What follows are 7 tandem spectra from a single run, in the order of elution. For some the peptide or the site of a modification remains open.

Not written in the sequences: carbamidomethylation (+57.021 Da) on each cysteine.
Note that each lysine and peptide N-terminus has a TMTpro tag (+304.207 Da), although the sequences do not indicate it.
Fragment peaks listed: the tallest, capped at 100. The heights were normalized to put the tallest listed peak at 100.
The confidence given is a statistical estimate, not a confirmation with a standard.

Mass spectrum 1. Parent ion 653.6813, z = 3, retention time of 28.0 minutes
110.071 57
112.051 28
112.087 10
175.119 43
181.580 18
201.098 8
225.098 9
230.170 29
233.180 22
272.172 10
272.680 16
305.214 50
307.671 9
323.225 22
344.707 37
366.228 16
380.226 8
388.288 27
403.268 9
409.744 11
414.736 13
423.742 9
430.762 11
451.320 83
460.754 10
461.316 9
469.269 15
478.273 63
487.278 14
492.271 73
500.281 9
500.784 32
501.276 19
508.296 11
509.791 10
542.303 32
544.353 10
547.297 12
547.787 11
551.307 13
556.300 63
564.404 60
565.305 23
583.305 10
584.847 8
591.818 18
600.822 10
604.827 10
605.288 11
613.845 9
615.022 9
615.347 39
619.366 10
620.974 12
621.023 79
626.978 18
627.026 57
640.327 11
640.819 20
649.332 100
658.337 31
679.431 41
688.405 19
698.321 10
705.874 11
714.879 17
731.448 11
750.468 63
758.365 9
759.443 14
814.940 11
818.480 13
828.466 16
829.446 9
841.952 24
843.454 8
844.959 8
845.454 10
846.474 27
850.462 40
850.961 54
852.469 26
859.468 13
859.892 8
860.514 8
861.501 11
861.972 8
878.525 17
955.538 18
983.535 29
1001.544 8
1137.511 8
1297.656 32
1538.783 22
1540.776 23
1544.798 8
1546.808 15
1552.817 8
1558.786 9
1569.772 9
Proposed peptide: RSAS(+79.97)ASHQADIK
Certainty: 0.75
Not ruled out: RS(+79.97)ASASHQADIK 0.20
The fragments leave the site open.
Protein: Delta(14)-sterol reductase LBR (LBR, Q14739)
Fragment ions under the best match: 110.07 (imm. H), 112.09 (imm. R-NH3), 225.10 (internal-SH), 305.21 (cleaved tag), 344.71 (b4-H3PO4^2), 380.23 (b5-H3PO4^2), 423.74 (b6-H3PO4^2), 430.76 (y5-H2O^2), 451.32 (y1), 461.32 (b1), 492.27 (b7-H3PO4^2), 508.30 (y6^2), 556.30 (b8-H3PO4^2), 564.40 (y2), 591.82 (b9-H3PO4^2), 605.29 (b8^2), 621.02 (prec-H3PO4^3), 649.33 (b10-H3PO4^2), 679.43 (y3), 688.41 (b4-H3PO4), 698.32 (b10^2), 705.87 (b11-H3PO4^2), 750.47 (y4), 759.44 (b5-H3PO4), 846.47 (b6-H3PO4), 860.51 (y5-H2O), 861.50 (y5-NH3), 878.53 (y5), 983.54 (b7-H3PO4), 1297.66 (b10-H3PO4)

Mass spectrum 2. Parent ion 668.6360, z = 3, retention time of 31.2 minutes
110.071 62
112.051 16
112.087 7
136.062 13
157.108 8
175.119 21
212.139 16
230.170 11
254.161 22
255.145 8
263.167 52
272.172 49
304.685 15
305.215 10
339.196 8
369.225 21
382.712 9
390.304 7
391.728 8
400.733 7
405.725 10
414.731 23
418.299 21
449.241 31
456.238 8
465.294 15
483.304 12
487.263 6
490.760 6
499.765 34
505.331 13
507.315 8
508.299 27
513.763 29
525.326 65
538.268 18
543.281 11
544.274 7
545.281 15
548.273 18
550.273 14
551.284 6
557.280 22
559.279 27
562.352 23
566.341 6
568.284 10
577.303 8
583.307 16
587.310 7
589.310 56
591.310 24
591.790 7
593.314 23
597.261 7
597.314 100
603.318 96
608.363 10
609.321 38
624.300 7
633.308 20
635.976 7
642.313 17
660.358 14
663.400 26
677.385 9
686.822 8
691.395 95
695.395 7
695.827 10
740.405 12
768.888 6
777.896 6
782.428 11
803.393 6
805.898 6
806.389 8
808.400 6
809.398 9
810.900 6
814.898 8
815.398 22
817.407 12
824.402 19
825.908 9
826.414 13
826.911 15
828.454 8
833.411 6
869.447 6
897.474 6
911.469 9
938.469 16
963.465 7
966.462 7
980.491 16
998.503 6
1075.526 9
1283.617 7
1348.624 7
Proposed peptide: LSGEHS(+79.97)ESST(+79.97)PRPR
Certainty: 0.99
Calculated mass: 2002.8835 Da | Intensity explained: 42% | Protein: Pogo transposable element with ZNF domain (POGZ, Q7Z3K3) | Stretches of unproven order: S6-T10, P11-R12
Fragment ions: 110.07 (imm. H), 112.09 (imm. R-NH3), 157.11 (y1-H2O), 175.12 (y1), 254.16 (y2-H2O), 255.15 (y2-NH3), 263.17 (y4^2), 272.17 (y2), 304.69 (y5-H3PO4^2), 305.22 (cleaved tag), 390.30 (a1), 405.73 (b5-H2O^2), 414.73 (b5^2), 418.30 (b1), 449.24 (b6-H3PO4^2), 456.24 (y8-H3PO4^2), 505.33 (b2), 507.32 (y4-H2O), 508.30 (y4-NH3), 513.76 (b7-H3PO4^2), 525.33 (y4), 557.28 (b8-H3PO4^2), 562.35 (b3), 597.26 (b8-H2O^2), 608.36 (y5-H3PO4), 635.98 (prec-H3PO4^3), 663.40 (a4), 691.40 (b4), 695.40 (y6-H3PO4), 782.43 (y7-H3PO4), 828.45 (b5), 897.47 (b6-H3PO4), 911.47 (y8-H3PO4)

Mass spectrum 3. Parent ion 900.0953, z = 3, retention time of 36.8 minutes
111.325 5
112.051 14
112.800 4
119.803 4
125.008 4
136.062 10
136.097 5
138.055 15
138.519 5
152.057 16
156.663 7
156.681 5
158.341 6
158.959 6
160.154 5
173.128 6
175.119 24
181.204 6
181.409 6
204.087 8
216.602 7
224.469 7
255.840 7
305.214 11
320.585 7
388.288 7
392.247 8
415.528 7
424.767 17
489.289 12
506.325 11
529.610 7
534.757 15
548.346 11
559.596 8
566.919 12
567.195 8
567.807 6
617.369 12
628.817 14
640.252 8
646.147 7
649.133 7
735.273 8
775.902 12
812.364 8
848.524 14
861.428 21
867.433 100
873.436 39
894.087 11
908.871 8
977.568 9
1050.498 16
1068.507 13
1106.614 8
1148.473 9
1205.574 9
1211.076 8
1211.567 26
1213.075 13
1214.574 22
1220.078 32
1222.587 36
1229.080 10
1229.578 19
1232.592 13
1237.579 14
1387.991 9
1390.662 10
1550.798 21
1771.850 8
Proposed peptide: SRS(+79.97)TCGDSEVEEESPGKR
Certainty: 0.75
Not ruled out: SRST(+79.97)CGDSEVEEESPGKR 0.10
The fragments leave the site open.
Protein: Bromodomain-containing protein 1 (BRD1, O95696)
Fragment ions under the best match: 175.12 (y1), 305.21 (cleaved tag), 392.25 (b1), 424.77 (y5^2), 489.29 (y6^2), 548.35 (b2), 617.37 (b3-H3PO4), 775.90 (y11^2), 812.36 (b12-H3PO4^2), 848.52 (y5), 867.43 (prec-H3PO4^3), 894.09 (prec-H2O^3), 977.57 (y6), 1050.50 (b7-H3PO4), 1106.61 (y7), 1148.47 (b7), 1550.80 (y11)

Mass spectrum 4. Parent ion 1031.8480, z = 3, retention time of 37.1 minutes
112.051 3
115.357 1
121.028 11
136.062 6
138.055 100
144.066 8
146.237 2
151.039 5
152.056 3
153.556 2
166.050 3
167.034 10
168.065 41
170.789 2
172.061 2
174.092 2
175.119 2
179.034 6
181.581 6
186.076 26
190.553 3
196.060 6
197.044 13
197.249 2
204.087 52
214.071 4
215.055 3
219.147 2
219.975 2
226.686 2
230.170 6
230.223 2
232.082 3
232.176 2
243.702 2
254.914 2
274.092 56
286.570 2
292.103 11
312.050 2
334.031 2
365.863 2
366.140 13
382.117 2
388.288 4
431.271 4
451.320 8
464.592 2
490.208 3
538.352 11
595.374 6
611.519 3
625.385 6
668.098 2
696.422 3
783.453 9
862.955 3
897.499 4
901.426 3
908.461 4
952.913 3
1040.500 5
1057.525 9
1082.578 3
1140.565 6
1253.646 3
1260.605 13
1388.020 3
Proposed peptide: KNSTSSTSNS(+79.97)SAGNNANSTGSK
Certainty: 0.20
Not ruled out: KNSTSSTSNSS(+79.97)AGNNANSTGSK 0.20; KNSTSSTS(+79.97)NSSAGNNANSTGSK 0.15; KNSTSS(+79.97)TSNSSAGNNANSTGSK 0.10
The fragments leave the site open.
Fragment ions under the best match: 451.32 (y1), 538.35 (y2), 595.37 (y3), 696.42 (y4), 783.45 (y5), 897.50 (y6), 1082.58 (y8), 1253.65 (y10)

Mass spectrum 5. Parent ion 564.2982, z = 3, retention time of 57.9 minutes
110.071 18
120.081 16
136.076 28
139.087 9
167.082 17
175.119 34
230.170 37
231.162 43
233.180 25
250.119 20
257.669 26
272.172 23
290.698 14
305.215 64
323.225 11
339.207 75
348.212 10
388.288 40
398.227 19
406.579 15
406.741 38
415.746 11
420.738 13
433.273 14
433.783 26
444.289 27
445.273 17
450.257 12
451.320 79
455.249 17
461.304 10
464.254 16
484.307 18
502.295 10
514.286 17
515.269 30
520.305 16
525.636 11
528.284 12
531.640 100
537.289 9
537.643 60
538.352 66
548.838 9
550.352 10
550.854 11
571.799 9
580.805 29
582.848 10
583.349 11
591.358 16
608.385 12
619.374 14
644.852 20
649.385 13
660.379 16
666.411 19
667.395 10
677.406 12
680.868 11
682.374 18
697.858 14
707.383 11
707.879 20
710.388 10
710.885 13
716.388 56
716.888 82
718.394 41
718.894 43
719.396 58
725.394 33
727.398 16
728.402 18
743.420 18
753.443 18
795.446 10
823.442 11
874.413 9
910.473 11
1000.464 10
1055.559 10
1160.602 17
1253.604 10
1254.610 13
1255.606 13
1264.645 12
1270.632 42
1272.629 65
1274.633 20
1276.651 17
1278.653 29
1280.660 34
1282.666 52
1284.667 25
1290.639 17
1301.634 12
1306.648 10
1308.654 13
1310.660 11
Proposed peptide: RFS(+79.97)YSQSK
Certainty: 0.99
Calculated mass: 1689.8737 Da | Intensity explained: 26% | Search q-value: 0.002 | Protein: Serine/arginine-rich splicing factor 12 (SRSF12, Q8WXF0) | Stretches of unproven order: S3-Y4
Fragment ions: 120.08 (imm. F), 136.08 (imm. Y), 231.16 (b1^2), 305.22 (cleaved tag), 339.21 (b3-H3PO4^2), 420.74 (b4-H3PO4^2), 451.32 (y1), 464.25 (b5-H3PO4^2), 528.28 (b6-H3PO4^2), 531.64 (prec-H3PO4^3), 538.35 (y2), 571.80 (b7-H3PO4^2), 591.36 (b2-NH3), 608.39 (b2), 649.39 (y3-NH3), 666.41 (y3), 677.41 (b3-H3PO4), 753.44 (y4), 1055.56 (b6-H3PO4)

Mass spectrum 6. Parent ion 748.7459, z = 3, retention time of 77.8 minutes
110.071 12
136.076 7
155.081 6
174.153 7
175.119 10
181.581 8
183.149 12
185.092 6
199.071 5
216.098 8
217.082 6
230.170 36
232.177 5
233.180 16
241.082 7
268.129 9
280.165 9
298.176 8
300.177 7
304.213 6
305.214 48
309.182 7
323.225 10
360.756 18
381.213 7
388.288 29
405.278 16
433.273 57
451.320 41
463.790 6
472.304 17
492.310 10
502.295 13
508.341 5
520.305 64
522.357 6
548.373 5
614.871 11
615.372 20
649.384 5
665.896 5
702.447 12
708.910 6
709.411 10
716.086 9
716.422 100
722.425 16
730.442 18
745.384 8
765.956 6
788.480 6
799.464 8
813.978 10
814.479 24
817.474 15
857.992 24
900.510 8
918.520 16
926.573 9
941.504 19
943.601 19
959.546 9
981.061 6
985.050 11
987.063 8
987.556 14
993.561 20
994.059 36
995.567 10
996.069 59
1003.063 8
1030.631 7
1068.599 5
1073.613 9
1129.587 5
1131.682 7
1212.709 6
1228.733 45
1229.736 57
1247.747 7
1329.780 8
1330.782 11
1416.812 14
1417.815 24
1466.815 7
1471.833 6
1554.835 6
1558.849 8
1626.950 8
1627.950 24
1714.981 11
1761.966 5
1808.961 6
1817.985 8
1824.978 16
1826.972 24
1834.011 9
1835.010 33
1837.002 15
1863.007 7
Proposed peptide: QSPISTPTSPGS(+79.97)LRK
Certainty: 0.98
Calculated mass: 2243.2172 Da | Intensity explained: 41% | Protein: Neuronal migration protein doublecortin (DCX, O43602) | Stretches of unproven order: P3-I4, P7-S12
Fragment ions: 280.17 (internal-SPI-H2O), 298.18 (internal-SPI), 304.21 (y2^2), 305.21 (cleaved tag), 360.76 (y3^2), 405.28 (a1), 433.27 (b1), 451.32 (y1), 472.30 (y6-H3PO4^2), 492.31 (a2), 502.30 (b2-H2O), 520.31 (b2), 614.87 (y9-H3PO4^2), 702.45 (a4), 708.91 (y11-H3PO4^2), 716.09 (prec-H3PO4^3), 730.44 (b4), 799.46 (b5-H2O), 813.98 (y13-H3PO4^2), 817.47 (b5), 900.51 (b6-H2O), 918.52 (b6), 943.60 (y6-H3PO4), 1030.63 (y7-H3PO4), 1131.68 (y8-H3PO4), 1228.73 (y9-H3PO4), 1229.74 (y9-H3PO4+i), 1329.78 (y10-H3PO4), 1330.78 (y10-H3PO4+i), 1416.81 (y11-H3PO4), 1417.82 (y11-H3PO4+i), 1626.95 (y13-H3PO4)

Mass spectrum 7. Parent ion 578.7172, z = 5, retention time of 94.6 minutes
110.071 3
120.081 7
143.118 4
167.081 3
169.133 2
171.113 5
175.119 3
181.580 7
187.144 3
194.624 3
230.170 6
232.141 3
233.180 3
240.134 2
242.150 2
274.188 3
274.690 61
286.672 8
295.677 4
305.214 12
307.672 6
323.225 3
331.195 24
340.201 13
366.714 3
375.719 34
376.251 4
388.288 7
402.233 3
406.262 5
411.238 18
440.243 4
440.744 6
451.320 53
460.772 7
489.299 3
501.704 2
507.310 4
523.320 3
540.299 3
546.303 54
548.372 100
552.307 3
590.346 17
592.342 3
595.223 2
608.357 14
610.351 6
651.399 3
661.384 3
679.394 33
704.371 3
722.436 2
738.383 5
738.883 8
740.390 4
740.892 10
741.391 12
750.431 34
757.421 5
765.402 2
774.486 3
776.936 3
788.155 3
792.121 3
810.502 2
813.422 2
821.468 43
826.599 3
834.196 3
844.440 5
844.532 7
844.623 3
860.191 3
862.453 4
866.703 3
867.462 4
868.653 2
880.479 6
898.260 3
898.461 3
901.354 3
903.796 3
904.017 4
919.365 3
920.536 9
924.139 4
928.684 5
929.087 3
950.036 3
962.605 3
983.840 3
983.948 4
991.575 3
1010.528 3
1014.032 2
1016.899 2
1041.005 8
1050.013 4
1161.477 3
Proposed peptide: TTTAAAVASTGPSSRS(+79.97)PSTLLPK
Certainty: 0.40
Not ruled out: TTTAAAVAS(+79.97)TGPSSRSPSTLLPK 0.15; TTTAAAVASTGPSS(+79.97)RSPSTLLPK 0.10; TTTAAAVASTGPS(+79.97)SRSPSTLLPK 0.10
The fragments leave the site open.
Fragment ions under the best match: 143.12 (internal-AV-CO), 171.11 (internal-AV), 242.15 (internal-AAV), 274.69 (y2^2), 305.21 (cleaved tag), 406.26 (b1), 451.32 (y1), 489.30 (b2-H2O), 507.31 (b2), 548.37 (y2), 590.35 (b3-H2O), 595.22 (internal-PSSRS(+79.97)), 608.36 (b3), 651.40 (a4), 661.38 (b4-H2O), 679.39 (b4), 722.44 (a5), 750.43 (b5), 821.47 (b6), 920.54 (b7), 991.58 (b8)

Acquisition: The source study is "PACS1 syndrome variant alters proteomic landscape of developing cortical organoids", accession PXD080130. Source organism: Homo sapiens. Conditions of this sample: material: cortical organoids. Proteins were cut into peptides with trypsin. Fragment spectra were generated by HCD and measured on Orbitrap Fusion Lumos.